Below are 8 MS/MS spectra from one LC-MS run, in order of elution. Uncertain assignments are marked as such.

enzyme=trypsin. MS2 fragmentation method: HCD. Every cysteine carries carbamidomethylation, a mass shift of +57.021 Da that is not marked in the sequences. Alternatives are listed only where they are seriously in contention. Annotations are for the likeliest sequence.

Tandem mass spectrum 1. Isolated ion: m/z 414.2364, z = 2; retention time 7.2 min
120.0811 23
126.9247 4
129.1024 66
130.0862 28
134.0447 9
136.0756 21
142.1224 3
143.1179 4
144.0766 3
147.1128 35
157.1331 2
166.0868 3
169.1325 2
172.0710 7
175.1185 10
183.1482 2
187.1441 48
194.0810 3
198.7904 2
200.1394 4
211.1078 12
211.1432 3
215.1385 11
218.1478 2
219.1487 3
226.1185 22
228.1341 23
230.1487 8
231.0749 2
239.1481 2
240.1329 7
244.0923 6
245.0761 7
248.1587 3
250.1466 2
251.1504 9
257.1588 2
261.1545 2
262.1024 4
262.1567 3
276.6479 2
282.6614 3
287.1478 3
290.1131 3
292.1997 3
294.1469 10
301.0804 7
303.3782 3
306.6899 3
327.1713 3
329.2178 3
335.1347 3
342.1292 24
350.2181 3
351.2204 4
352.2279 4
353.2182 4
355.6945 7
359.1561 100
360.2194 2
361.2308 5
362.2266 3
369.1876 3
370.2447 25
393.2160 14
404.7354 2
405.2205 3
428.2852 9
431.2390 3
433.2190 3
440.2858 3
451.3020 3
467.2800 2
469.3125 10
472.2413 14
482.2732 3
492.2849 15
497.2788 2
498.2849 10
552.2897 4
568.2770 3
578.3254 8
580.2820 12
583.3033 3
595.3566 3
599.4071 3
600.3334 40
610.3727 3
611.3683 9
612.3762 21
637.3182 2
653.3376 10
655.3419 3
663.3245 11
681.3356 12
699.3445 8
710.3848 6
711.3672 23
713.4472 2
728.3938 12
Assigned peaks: {"y1": 134.0447, "y2": 262.1024, "y3": 359.1561, "y4": 472.2413, "y5": 600.3334, "y6": 728.3938, "b2": 228.1341, "b4": 469.3125, "y2-H2O": 244.0923, "y2-NH3": 245.0761, "y3-NH3": 342.1292, "y5-NH3": 583.3033, "y6-H2O": 710.3848, "y6-NH3": 711.3672, "y6-H2O++": 355.6945, "b2-NH3": 211.1078, "b4-H2O": 451.3020, "a2": 200.1394, "int(QKL)": 370.2447}
ID: VQKLPQD (0.99)

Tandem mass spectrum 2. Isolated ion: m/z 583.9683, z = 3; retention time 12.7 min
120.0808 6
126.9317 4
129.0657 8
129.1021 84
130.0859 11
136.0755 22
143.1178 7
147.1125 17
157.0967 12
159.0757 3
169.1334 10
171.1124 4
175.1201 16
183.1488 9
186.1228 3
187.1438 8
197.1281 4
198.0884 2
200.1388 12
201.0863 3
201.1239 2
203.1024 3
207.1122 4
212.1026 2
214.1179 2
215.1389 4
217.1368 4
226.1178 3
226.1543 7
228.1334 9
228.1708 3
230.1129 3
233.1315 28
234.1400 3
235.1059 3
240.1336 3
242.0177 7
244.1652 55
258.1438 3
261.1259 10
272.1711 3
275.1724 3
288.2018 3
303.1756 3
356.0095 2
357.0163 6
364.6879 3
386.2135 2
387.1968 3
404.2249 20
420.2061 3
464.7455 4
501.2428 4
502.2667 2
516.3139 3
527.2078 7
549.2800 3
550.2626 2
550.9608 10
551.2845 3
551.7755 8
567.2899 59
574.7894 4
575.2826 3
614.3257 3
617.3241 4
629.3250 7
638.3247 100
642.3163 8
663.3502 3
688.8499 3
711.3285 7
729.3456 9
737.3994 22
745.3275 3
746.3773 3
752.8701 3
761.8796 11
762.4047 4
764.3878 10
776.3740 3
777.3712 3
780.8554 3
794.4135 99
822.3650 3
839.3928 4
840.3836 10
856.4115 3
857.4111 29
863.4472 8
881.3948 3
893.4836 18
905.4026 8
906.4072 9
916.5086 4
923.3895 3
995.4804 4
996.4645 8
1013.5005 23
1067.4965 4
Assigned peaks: {"y1": 175.1201, "y2": 303.1756, "y3": 404.2249, "y4": 567.2899, "y5": 638.3247, "y6": 737.3994, "y7": 794.4135, "y8": 893.4836, "b2": 200.1388, "b6": 642.3163, "b7": 729.3456, "b8": 857.4111, "b10": 1013.5005, "y3-H2O": 386.2135, "y3-NH3": 387.1968, "y4-H2O": 549.2800, "y4-NH3": 550.2626, "y9-H2O++": 502.2667, "b8-H2O": 839.3928, "b8-NH3": 840.3836, "b8-H2O++": 420.2061, "b10-H2O": 995.4804, "b10-NH3": 996.4645, "a6": 614.3257, "int(VG-CO)": 129.1021, "int(VA-CO)": 143.1178, "int(VG)": 157.0967, "int(VA)": 171.1124, "int(VN-CO)": 186.1228, "int(AY-CO)": 207.1122, "int(TQ-H2O)": 212.1026, "int(VN)": 214.1179, "int(QV)": 228.1334, "int(KV)": 228.1708, "int(TQ)": 230.1129, "int(AY)": 235.1059, "imm(Y)": 136.0755}
ID: AKVNNN[Deamidated]SQVGVAYTQR (0.35) or AKVNN[Deamidated]NSQVGVAYTQR (0.30) or AKVN[Deamidated]NNSQVGVAYTQR (0.30)

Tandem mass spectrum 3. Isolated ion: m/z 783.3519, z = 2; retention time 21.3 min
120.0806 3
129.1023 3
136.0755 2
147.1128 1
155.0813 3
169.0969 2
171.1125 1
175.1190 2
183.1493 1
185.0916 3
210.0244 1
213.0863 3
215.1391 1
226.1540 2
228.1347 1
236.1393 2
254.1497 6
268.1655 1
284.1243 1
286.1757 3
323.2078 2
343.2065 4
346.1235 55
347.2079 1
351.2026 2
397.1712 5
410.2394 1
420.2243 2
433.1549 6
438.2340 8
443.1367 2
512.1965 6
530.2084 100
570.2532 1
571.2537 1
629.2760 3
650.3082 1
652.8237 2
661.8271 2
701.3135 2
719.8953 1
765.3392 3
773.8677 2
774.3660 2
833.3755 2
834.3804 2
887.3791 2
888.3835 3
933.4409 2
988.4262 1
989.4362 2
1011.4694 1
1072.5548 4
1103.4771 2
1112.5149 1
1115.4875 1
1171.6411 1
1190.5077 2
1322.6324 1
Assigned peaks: {"y1": 175.1190, "y3": 343.2065, "y7": 701.3135, "y9": 887.3791, "y10": 988.4262, "y11": 1103.4771, "y12": 1190.5077, "b2": 171.1125, "b3": 228.1347, "y5-NH3": 570.2532, "imm(F)": 120.0806, "y5-NH3 M+1": 571.2537, "y9 M+1": 888.3835, "y10 M+1": 989.4362}
ID: LGGFSN[Deamidated]TGEGGEDPAR at M+1 (0.60) or LGGFSNTGEGGEDPAR at M+2 (0.10)

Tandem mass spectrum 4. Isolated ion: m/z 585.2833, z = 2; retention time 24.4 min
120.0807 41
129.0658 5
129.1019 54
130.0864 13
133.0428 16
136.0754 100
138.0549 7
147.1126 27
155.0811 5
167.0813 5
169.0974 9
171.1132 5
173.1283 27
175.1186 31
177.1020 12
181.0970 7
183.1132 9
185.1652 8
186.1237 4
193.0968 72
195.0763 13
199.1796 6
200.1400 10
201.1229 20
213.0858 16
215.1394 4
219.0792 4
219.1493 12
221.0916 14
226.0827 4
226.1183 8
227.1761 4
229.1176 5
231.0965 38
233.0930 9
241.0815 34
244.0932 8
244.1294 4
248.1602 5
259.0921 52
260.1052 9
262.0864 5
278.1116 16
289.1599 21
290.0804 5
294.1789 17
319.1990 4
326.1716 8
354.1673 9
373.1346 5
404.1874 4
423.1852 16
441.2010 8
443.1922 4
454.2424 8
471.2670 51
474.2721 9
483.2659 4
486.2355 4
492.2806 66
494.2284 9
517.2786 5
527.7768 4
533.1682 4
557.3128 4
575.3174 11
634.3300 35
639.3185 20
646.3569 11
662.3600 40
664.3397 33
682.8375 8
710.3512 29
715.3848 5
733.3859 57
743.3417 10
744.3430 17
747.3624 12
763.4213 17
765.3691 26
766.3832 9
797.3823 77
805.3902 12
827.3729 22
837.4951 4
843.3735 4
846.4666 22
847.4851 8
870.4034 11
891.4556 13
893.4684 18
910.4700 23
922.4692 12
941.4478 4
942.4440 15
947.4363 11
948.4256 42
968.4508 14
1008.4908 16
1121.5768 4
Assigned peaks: {"y1": 147.1126, "y2": 294.1789, "y4": 492.2806, "y5": 639.3185, "y6": 710.3512, "y7": 797.3823, "y8": 910.4700, "b2": 259.0921, "y1-H2O": 129.1019, "y1-NH3": 130.0864, "y4-H2O": 474.2721, "y5-CH4SO": 575.3174, "y6-CH4SO": 646.3569, "y7-CH4SO": 733.3859, "y8-CH4SO": 846.4666, "b2-H2O": 241.0815, "b3-H2O": 354.1673, "b4-H2O": 441.2010, "a2": 231.0965, "imm(F)": 120.0807}
ID: EEISAM[Oxidation]PTFK at M+1 (0.99)

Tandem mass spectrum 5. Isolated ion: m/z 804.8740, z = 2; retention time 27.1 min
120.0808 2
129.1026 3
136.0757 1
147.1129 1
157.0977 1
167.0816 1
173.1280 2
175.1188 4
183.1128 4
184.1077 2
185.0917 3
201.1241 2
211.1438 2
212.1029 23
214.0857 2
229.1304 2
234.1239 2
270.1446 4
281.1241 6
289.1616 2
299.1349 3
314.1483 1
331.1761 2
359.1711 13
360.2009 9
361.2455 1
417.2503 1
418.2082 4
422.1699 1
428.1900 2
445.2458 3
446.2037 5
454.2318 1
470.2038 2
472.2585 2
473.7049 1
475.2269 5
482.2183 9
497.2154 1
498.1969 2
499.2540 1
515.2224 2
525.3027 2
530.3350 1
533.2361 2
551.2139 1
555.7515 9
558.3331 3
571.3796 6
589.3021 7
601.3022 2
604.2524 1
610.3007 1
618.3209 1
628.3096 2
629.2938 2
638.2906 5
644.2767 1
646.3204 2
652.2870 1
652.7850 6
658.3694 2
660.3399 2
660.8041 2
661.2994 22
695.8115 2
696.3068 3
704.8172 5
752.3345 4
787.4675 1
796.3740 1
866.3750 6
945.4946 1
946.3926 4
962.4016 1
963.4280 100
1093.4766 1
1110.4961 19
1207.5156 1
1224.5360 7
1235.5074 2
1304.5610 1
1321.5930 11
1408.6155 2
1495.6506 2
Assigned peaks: {"y1": 175.1188, "y2": 289.1616, "y3": 360.2009, "y4": 475.2269, "y5": 638.2906, "y6": 752.3345, "y7": 866.3750, "y8": 963.4280, "y8++": 482.2183, "y9": 1110.4961, "y9++": 555.7515, "y10": 1224.5360, "y11": 1321.5930, "y11++": 661.2994, "y12": 1408.6155, "y12++": 704.8172, "y13": 1495.6506, "b2": 201.1241, "b5": 499.2540, "b6": 646.3204, "y8-NH3": 946.3926, "y8-NH3++": 473.7049, "y9-NH3": 1093.4766, "y10-NH3": 1207.5156, "y11-NH3": 1304.5610, "y11-NH3++": 652.7850, "y12-H2O++": 695.8115, "y12-NH3++": 696.3068, "b2-H2O": 183.1128, "b3-H2O": 270.1446, "b6-H2O": 628.3096, "b6-NH3": 629.2938, "a2": 173.1280, "a6": 618.3209, "int(SP-CO)": 157.0977, "int(SP-H2O)": 167.0816, "int(PN-CO)": 184.1077, "int(SP)": 185.0917, "int(PN)": 212.1029, "int(SPN-H2O)": 281.1241, "int(SPN)": 299.1349, "int(PNF)": 359.1711, "int(SPNF)": 446.2037, "imm(F)": 120.0808, "imm(Y)": 136.0757}
ID: ISSPNFPNNYDANR (0.99)

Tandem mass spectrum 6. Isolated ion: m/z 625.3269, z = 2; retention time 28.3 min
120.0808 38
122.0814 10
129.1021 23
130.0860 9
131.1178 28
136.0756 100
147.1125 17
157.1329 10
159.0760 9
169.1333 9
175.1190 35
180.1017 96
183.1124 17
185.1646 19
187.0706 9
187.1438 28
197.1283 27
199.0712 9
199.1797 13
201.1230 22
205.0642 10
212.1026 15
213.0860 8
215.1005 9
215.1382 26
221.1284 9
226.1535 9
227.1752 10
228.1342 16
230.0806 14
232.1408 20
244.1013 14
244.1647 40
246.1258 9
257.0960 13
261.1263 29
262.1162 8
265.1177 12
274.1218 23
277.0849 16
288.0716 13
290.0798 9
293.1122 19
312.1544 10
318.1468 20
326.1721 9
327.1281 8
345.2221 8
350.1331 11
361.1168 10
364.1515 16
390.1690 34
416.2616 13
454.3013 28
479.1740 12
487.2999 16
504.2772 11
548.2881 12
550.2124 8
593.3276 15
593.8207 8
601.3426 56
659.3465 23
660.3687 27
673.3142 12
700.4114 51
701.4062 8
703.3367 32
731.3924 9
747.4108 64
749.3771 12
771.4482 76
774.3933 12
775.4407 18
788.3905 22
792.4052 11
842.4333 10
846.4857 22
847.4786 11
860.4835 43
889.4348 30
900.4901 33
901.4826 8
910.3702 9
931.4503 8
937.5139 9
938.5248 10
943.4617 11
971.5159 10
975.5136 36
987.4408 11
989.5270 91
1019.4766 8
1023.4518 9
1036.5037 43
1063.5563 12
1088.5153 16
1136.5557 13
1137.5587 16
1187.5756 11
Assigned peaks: {"y1": 175.1190, "y4": 504.2772, "y6": 660.3687, "y8": 860.4835, "y9": 989.5270, "y10": 1136.5557, "b2": 261.1263, "b3": 390.1690, "y9-H2O": 971.5159, "b2-CH4SO": 197.1283, "b3-CH4SO": 326.1721, "precursor-CH4SO++": 593.3276, "y10 M+1": 1137.5587}
ID: IM[Oxidation]ELSGVEVTR (0.99)

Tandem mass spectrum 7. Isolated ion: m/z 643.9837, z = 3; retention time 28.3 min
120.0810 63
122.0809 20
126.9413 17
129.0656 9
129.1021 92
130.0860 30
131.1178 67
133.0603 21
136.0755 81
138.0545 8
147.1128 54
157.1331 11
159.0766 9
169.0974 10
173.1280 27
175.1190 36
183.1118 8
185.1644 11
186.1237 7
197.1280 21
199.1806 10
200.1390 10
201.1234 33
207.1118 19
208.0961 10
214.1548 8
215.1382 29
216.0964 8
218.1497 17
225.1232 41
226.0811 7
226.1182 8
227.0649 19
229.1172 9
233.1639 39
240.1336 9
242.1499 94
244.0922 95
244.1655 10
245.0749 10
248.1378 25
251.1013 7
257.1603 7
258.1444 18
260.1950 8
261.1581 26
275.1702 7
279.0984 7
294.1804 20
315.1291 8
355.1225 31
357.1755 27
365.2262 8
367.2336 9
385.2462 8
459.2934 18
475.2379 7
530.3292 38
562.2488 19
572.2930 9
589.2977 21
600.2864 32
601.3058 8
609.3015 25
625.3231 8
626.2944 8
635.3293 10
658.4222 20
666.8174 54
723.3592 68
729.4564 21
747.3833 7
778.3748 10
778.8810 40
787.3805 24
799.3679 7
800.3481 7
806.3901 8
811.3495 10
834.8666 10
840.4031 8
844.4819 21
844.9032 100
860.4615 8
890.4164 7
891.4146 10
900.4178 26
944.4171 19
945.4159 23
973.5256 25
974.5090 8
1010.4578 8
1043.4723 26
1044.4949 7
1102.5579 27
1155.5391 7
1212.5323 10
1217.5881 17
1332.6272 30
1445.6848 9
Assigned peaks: {"y1": 147.1128, "y2": 275.1702, "y4": 459.2934, "y5": 530.3292, "y6": 658.4222, "y7": 729.4564, "y8": 844.4819, "y9": 973.5256, "y10": 1102.5579, "y11": 1217.5881, "y11++": 609.3015, "y12": 1332.6272, "y12++": 666.8174, "y13": 1445.6848, "y13++": 723.3592, "y14++": 787.3805, "y15++": 844.9032, "b2": 242.1499, "b3": 357.1755, "y1-H2O": 129.1021, "y1-NH3": 130.0860, "y2-NH3": 258.1444, "y5-NH3++": 257.1603, "y14-H2O++": 778.3748, "y14-NH3++": 778.8810, "y16-NH3++": 900.4178, "b2-NH3": 225.1232, "b7-NH3": 811.3495, "a2": 214.1548}
ID: LQDQLDDEEDAKAALQK (0.75)

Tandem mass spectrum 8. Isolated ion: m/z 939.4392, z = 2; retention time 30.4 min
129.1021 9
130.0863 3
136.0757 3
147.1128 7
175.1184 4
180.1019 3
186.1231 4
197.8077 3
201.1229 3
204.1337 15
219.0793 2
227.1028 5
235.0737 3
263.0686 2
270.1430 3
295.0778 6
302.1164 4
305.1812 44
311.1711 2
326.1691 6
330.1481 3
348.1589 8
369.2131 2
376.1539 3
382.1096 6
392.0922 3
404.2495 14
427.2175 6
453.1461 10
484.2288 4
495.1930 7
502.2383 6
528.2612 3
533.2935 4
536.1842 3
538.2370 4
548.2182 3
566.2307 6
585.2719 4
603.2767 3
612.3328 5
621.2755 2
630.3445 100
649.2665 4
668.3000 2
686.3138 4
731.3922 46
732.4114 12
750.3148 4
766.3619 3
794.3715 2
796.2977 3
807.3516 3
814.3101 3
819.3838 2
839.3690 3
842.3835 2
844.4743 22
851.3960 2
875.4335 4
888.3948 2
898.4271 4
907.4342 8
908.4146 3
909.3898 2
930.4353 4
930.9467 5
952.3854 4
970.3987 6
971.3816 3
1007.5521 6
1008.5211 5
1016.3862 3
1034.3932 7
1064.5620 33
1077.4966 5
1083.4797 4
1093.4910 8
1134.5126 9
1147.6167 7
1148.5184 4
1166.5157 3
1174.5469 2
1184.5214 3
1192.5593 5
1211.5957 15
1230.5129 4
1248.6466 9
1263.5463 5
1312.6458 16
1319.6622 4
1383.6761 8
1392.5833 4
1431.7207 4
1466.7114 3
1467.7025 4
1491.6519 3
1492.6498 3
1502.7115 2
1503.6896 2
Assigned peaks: {"y1": 147.1128, "y2": 204.1337, "y3": 305.1812, "y4": 404.2495, "y5": 533.2935, "y6": 630.3445, "y7": 731.3922, "y8": 844.4743, "y10": 1064.5620, "y11": 1211.5957, "y12": 1312.6458, "y13": 1383.6761, "y15++": 839.3690, "b2": 201.1229, "b4": 495.1930, "b5": 566.2307, "b7": 814.3101, "b9": 1034.3932, "y1-H2O": 129.1021, "y1-NH3": 130.0863, "y2-H2O": 186.1231, "y6-H2O": 612.3328, "y12-CH4SO": 1248.6466, "b5-H2O": 548.2182, "b6-H2O": 649.2665, "b7-CH4SO": 750.3148, "b7-H2O": 796.2977, "b9-CH4SO": 970.3987, "b9-H2O": 1016.3862, "b10-CH4SO": 1083.4797, "b11-H2O": 1230.5129, "a5": 538.2370, "precursor-CH4SO++": 907.4342, "precursor-H2O++": 930.4353, "int(SM)": 219.0793, "int(PE)": 227.1028, "int(M[Dioxidation]A)": 235.0737, "int(MM[Dioxidation])": 295.0778, "int(PEV)": 326.1691, "int(SMM[Dioxidation])": 382.1096, "int(TPEV)": 427.2175, "int(SMM[Dioxidation]A)": 453.1461, "imm(Y)": 136.0757}
ID: ISMM[Dioxidation]ATM[Oxidation]GYITPEVTGK (0.75) or ISM[Dioxidation]MATM[Oxidation]GYITPEVTGK (0.15)